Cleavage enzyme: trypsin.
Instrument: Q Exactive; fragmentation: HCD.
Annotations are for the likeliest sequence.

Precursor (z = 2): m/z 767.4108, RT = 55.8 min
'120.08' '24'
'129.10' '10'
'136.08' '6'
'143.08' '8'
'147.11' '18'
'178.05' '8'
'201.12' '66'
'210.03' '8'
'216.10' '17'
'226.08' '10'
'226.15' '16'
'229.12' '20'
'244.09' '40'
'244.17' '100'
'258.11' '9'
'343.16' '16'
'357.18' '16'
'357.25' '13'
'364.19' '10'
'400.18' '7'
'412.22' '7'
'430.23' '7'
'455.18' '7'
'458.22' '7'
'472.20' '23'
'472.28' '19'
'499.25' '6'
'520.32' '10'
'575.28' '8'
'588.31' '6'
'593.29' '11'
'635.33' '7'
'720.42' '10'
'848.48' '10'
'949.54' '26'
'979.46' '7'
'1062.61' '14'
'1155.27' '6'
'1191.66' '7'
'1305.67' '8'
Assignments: 147.11 [y1]; 244.17 [y2]; 357.25 [y3]; 520.32 [y4]; 720.42 [y6]; 848.48 [y7]; 949.54 [y8]; 1062.61 [y9]; 1191.66 [y10]; 229.12 [b2]; 343.16 [b3]; 472.20 [b4]; 129.10 [y1-H2O]; 226.15 [y2-H2O]; 455.18 [b4-NH3]; 201.12 [a2]; 216.10 [internal QS]; 226.08 [internal NE-H2O]; 244.09 [internal NE]; 357.18 [internal INE]; 364.19 [internal SIY]; 430.23 [internal LTQS]; 136.08 [Imm-Y]
Candidate: DINELTQSIYIPK
Reliability: 99%
Competing matches: n/a
PTMs: none; Molecular formula: C69H112N16O23; Intensity explained: 75%; Neutral mass: 1532.807 Da; Order not fixed by the main ion series: D1-I2, S8-I9